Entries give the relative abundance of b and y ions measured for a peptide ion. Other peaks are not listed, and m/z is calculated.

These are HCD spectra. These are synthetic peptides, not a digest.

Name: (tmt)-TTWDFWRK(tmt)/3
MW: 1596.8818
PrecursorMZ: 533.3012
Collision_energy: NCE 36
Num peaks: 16
266.692 2 y2²⁺
331.218 5 b1
359.732 3 y3²⁺
376.276 25 y1
432.266 8 b2
433.266 100 y4²⁺
490.779 2 y5²⁺
583.819 3 y6²⁺
611.814 4 b7²⁺
618.345 5 b3
634.343 7 y7²⁺
733.372 71 b4
865.525 1 y4
880.440 14 b5
980.552 1 y5
1066.520 2 b6

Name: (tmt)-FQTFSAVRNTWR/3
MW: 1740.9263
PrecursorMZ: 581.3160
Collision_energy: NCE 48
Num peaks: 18
175.119 100 y1
361.198 21 y2
377.239 74 b1
416.233 3 y6²⁺
451.751 3 y7²⁺
462.246 11 y3
495.267 4 y8²⁺
505.297 83 b2
568.802 2 y9²⁺
576.289 23 y4
583.830 4 b8²⁺
606.345 45 b3
619.325 2 y10²⁺
640.851 2 b9²⁺
683.355 4 y11²⁺
753.413 13 b4
840.445 11 b5
911.482 6 b6

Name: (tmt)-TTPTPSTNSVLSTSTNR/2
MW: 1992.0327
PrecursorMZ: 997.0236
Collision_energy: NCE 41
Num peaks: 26
175.119 35 y1
289.162 9 y2
331.218 100 b1
390.210 7 y3
432.266 65 b2
477.242 13 y4
529.318 1 b3
578.289 10 y5
630.366 45 b4
665.321 18 y6
682.344 3 y13²⁺
778.405 18 y7
814.451 8 b6
877.474 10 y8
915.498 6 b7
964.506 11 y9
1029.541 6 b8
1078.549 10 y10
1116.573 8 b9
1179.596 7 y11
1215.642 4 b10
1266.628 7 y12
1363.681 28 y13
1464.729 3 y14
1561.782 18 y15
1662.829 2 y16

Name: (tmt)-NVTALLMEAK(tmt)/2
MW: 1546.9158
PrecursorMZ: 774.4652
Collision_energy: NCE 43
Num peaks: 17
344.213 100 b1
376.276 36 y1
443.282 40 b2
447.313 37 y2
544.329 46 b3
576.355 16 y3
615.366 59 b4
707.396 18 y4
728.450 42 b5
820.480 12 y5
841.534 20 b6
933.564 6 y6
972.575 4 b7
1004.601 5 y7
1101.618 4 b8
1105.649 5 y8
1204.717 1 y9

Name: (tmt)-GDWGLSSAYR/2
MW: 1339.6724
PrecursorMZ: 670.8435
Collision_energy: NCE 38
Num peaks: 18
175.119 82 y1
287.192 12 b1
338.182 8 y2
402.219 100 b2
409.219 7 y3
496.251 8 y4
583.283 10 y5
588.298 11 b3
645.319 52 b4
696.367 4 y6
753.389 17 y7
758.403 26 b5
845.435 15 b6
932.468 17 b7
939.468 66 y8
1003.505 19 b8
1054.495 5 y9
1166.568 9 b9

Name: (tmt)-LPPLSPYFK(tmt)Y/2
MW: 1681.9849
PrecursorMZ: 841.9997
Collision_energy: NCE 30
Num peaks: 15
343.254 51 b1
440.307 3 b2
517.281 1 y6²⁺
539.339 3 y2
622.350 3 y8²⁺
650.444 2 b4
670.876 100 y9²⁺
686.407 2 y3
737.476 4 b5
751.463 6 b9²⁺
946.524 11 y5
1033.556 6 y6
1146.640 2 y7
1243.692 4 y8
1340.745 24 y9

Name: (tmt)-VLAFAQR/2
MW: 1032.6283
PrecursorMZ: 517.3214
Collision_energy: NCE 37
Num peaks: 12
175.119 100 y1
303.178 7 y2
329.239 57 b1
374.215 7 y3
442.323 40 b2
513.360 93 b3
521.283 10 y4
592.320 19 y5
660.428 64 b4
705.404 39 y6
731.465 36 b5
859.524 11 b6

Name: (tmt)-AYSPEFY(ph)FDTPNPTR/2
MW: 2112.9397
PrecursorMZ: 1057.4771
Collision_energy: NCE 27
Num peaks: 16
175.119 11 y1
301.207 22 b1
373.219 14 y3
464.271 27 b2
551.303 47 b3
584.315 14 y5
685.363 100 y6
777.398 9 b5
1314.565 3 b8
1337.556 6 y10
1429.591 46 b9
1530.639 4 b10
1563.652 22 y12
1650.684 11 y13
1741.735 7 b12
1813.747 8 y14

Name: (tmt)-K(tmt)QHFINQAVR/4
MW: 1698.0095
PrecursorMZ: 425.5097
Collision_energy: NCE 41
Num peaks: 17
175.119 34 y1
274.187 13 y2
284.853 3 b3³⁺
294.218 21 b1²⁺
345.224 14 y3
358.247 78 b2²⁺
426.776 100 b3²⁺
473.283 12 y4
500.311 13 b4²⁺
556.853 1 b5²⁺
587.326 29 y5
587.428 10 b1
613.874 2 b6²⁺
700.410 7 y6
715.487 9 b2
847.478 1 y7
852.546 1 b3

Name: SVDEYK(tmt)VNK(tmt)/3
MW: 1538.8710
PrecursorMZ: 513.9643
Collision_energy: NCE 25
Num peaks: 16
187.108 21 b2
295.197 1 y3²⁺
302.135 10 b3
376.276 16 y1
431.177 6 b4
473.826 32 y4²⁺
476.253 10 b6²⁺
490.319 43 y2
525.787 3 b7²⁺
555.358 30 y5²⁺
582.809 1 b8²⁺
589.387 24 y3
594.241 1 b5
619.879 17 y6²⁺
677.393 100 y7²⁺
951.498 2 b6

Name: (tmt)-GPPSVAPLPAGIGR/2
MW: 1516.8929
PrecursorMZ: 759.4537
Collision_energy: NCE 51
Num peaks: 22
175.119 53 y1
232.140 16 y2
287.192 100 b1
342.214 2 y7²⁺
345.224 5 y3
384.244 27 b2
402.246 12 y4
473.283 5 y5
481.297 3 b3
568.329 75 b4
570.336 28 y6
667.398 42 b5
683.420 4 y7
738.435 29 b6
780.473 16 y8
835.488 2 b7
851.510 8 y9
948.572 2 b8
950.578 2 y10
1037.610 2 y11
1134.663 3 y12
1231.716 1 y13

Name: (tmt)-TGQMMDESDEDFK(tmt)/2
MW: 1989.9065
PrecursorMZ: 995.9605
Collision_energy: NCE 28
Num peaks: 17
331.218 13 b1
376.276 31 y1
388.239 6 b2
516.298 17 b3
523.344 100 y2
638.371 16 y3
647.338 18 b4
767.414 35 y4
778.379 11 b5
882.441 6 y5
893.406 42 b6
969.473 12 y6
1022.448 9 b7
1098.515 36 y7
1213.542 11 y8
1224.507 21 b9
1468.577 26 b11

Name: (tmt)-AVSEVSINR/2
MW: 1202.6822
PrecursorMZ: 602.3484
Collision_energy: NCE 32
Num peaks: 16
175.119 100 y1
289.162 12 y2
301.207 79 b1
400.276 51 b2
402.246 10 y3
487.308 16 b3
489.278 15 y4
588.346 78 y5
616.350 86 b4
715.419 52 b5
717.389 11 y6
802.451 72 b6
804.421 50 y7
903.489 46 y8
915.535 19 b7
1029.578 32 b8